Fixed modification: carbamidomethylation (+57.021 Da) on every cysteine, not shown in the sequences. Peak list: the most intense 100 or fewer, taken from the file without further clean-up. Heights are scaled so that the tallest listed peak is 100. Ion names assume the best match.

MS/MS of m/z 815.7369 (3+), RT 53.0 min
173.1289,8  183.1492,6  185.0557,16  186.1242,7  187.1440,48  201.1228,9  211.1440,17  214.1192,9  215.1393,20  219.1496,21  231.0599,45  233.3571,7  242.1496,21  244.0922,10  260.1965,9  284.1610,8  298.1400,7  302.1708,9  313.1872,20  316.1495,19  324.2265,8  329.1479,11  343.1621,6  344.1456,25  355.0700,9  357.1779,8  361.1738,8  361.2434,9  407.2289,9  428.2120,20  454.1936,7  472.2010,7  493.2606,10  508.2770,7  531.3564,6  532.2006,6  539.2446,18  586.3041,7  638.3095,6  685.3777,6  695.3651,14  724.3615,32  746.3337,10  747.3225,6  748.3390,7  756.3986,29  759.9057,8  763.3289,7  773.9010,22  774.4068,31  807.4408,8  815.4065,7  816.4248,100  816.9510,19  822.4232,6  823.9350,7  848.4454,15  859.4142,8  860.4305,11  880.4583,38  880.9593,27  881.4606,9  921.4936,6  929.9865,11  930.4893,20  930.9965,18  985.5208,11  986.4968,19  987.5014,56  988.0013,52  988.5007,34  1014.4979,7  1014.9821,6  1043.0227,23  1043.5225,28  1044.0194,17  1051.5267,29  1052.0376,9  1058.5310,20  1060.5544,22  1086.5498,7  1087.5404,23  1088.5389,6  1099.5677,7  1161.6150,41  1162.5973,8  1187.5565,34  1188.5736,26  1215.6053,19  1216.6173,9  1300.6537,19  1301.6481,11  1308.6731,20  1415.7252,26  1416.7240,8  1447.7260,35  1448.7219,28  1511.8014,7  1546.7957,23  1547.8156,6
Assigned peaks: [(260.1965, "y2 +LK"), (361.2434, "y3 +T"), (531.3564, "y5 +GI"), (848.4454, "y8 +GME"), (985.5208, "y9 +H"), (493.2606, "y9²⁺"), (1187.5565, "y11 +SD"), (1300.6537, "y12 +L"), (1447.7260, "y13 +F"), (724.3615, "y13²⁺"), (1546.7957, "y14 +V"), (773.9010, "y14²⁺"), (880.4583, "y16²⁺ +NV"), (929.9865, "y17²⁺ +V"), (987.5014, "y18²⁺ +D"), (1051.5267, "y19²⁺ +Q"), (231.0599, "b2 +N[Deamidated]D"), (344.1456, "b3 +L"), (472.2010, "b4 +Q"), (774.4068, "y7-NH3"), (921.4936, "y17-NH3²⁺"), (1043.0227, "y19-NH3²⁺"), (1099.5677, "y20-NH3²⁺"), (454.1936, "b4-H2O"), (316.1495, "a3"), (173.1289, "LS-CO internal"), (186.1242, "VN-CO internal"), (187.1440, "IT-CO internal"), (201.1228, "LS internal"), (214.1192, "VN internal"), (215.1393, "IT internal"), (242.1496, "LQ internal"), (244.0922, "QD internal"), (313.1872, "VNV internal"), (343.1621, "QDV internal"), (357.1779, "DLQ internal"), (428.2120, "DVNV internal"), (880.9593, "y16²⁺ iso1"), (881.4606, "y16²⁺ iso2"), (930.4893, "y17²⁺ iso1"), (930.9965, "y17²⁺ iso2"), (988.0013, "y18²⁺ iso1"), (988.5007, "y18²⁺ iso2"), (1043.5225, "y19-NH3²⁺ iso1"), (1044.0194, "y19-NH3²⁺ iso2"), (1052.0376, "y19²⁺ iso1"), (1301.6481, "y12 iso1"), (1448.7219, "y13 iso1")]
Proposed peptide: N[Deamidated]DLQDVNVVFLSDHGMEGITLK
Assignment confidence: 0.95
Mods: deamidation on N1 | Theoretical neutral mass: 2444.1893 Da | Matched intensity: 58% | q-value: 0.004 | Protein: Uncharacterized protein (NEZAVI_LOCUS13872, A0A9P0MW20) | Position in protein: 223-244 | Taxon: Nezara viridula | Order taken from the database: N1-D2, N7-V8, S12-D13, G15-E17, G18-I19, L21-K22

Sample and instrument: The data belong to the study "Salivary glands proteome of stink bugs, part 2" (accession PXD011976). Sample origin: Nezara viridula. Digestion was done with trypsin. Which instrument? Q Exactive Plus.